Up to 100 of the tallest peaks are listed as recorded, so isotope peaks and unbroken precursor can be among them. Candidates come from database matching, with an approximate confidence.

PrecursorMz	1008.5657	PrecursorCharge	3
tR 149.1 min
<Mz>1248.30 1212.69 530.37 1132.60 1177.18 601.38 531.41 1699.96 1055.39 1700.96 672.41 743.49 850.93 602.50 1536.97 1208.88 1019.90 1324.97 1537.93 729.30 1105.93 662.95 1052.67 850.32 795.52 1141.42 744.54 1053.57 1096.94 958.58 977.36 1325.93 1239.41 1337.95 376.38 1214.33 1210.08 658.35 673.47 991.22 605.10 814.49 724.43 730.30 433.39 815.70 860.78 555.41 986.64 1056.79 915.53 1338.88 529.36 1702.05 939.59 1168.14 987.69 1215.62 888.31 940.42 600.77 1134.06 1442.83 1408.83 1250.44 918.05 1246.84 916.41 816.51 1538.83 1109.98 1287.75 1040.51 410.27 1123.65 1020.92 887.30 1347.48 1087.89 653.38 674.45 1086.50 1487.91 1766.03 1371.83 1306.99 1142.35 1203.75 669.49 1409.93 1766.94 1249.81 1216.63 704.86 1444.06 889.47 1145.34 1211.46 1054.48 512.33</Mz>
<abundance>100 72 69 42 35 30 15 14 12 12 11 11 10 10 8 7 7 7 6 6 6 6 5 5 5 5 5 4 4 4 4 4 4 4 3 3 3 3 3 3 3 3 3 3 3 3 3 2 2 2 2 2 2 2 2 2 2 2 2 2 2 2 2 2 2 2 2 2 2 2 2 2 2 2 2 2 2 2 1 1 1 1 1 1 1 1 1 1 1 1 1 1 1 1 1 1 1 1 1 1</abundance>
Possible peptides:
#1 [TMT6plex]-ADLEAPLLGVEAQYPQLATAAAAPGK[TMT6plex]	very strong
Precursor mass error: +0.3 ppm | Share of listed intensity explained: 60% | Bond coverage: 16 of 25 | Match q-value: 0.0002 | Taxon: Paratrimastix pyriformis | Neutral mass: 3022.675 Da | Order not shown by the fragments: A1-L3, P6-L7, G9-V10, E11-Q13, P15-A18
What each peak is: y1 at 376.38, y2 at 433.39, y3 at 530.37, y4 at 601.38, y5 at 672.41, y6 at 743.49, y7 at 814.49, y8 at 915.53, y12++ at 662.95, y13 at 1487.91, y23++ at 1248.30, b3 at 529.36, b4 at 658.35, b5 at 729.30, b7 at 939.59, b8 at 1052.67, b10 at 1208.88, b13 at 1536.97, b14 at 1699.96, b14++ at 850.93, b18++ at 1055.39, b20-H2O++ or b20-NH3++ at 1132.60, y3 iso1 at 531.41, y4 iso1 at 602.50, y5 iso1 at 673.47, b5 iso1 at 730.30, b8 iso1 at 1053.57, b13 iso1 at 1537.93, b14 iso1 at 1700.96

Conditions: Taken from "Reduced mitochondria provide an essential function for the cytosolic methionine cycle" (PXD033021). The sample material stems from Paratrimastix pyriformis. Sample conditions: material: cells; tmt channels: differential centrifugation subcellular fractions (LOPIT). Protein cleavage by trypsin. Tandem mass spectra were obtained on Orbitrap Fusion by means of CID fragmentation. Fragment tolerance: 0.5 m/z.